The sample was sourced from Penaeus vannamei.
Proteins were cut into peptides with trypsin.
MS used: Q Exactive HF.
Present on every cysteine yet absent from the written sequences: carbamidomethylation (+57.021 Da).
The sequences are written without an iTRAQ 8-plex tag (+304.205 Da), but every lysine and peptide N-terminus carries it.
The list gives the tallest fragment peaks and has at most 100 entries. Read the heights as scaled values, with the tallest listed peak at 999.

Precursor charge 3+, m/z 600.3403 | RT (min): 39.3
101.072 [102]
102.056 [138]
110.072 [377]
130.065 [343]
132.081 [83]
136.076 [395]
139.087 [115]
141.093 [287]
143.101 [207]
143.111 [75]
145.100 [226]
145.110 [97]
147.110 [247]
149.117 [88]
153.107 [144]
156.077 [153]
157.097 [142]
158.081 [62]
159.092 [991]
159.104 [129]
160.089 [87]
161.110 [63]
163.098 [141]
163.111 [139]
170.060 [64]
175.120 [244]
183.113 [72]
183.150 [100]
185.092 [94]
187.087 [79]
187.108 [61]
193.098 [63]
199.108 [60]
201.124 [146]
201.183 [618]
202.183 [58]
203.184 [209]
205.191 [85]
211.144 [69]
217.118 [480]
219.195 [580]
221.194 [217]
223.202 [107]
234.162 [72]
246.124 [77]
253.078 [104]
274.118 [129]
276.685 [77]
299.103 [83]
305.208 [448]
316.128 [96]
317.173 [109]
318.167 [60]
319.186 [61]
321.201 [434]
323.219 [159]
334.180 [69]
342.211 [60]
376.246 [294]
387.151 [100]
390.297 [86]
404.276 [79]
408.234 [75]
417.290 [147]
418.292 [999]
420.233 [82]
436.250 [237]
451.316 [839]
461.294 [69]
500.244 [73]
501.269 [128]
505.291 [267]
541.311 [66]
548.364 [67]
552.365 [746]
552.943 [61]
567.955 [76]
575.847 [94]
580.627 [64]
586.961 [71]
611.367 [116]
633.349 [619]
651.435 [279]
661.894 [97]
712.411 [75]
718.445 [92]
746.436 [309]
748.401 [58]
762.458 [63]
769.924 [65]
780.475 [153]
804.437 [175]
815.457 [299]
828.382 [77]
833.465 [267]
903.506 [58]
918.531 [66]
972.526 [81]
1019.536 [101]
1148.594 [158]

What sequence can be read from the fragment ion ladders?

The precursor's neutral mass is 1797.999 Da, given m/z 600.3403 and charge 3+.

Take water plus a proton (19.018) as the start and read the y series from the C-terminus:
y1 451.316: +432.298 = K(+304.21)
y2 552.365: +101.049 = T
y3 651.435: +99.070 = V
y4 780.475: +129.040 = E
Going from the last y ion to the whole peptide (MH+): 1018.53 = an unresolved gap

b ions, from the N-terminus, starting at a proton (1.007):
b1 376.246: +375.239 = A with the terminal +304.21
b2 505.291: +129.045 = E
b3 633.349: +128.058 = Q
b4 746.436: +113.087 = L/I
b5 833.465: +87.029 = S
b6 1019.536: +186.071 = W
b7 1148.594: +129.058 = E
Last b -> MH+ - H2O (whole peptide): 632.40 = an unresolved gap

Result: AEQISWEVTK, 1798.009 Da (calculated). The ladders do not distinguish L from I.

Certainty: 0.99
What each peak is: 451.316 [y(1)]; 552.365 [y(2)]; 276.685 [y(2)^2]; 651.435 [y(3)]; 780.475 [y(4)]; 376.246 [b(1)]; 505.291 [b(2)]; 633.349 [b(3)]; 746.436 [b(4)]; 833.465 [b(5)]; 1019.536 [b(6)]; 1148.594 [b(7)]; 762.458 [y(4)-H2O]; 815.457 [b(5)-H2O]; 101.072 [imm Q]; 102.056 [imm E]; 159.092 [imm W]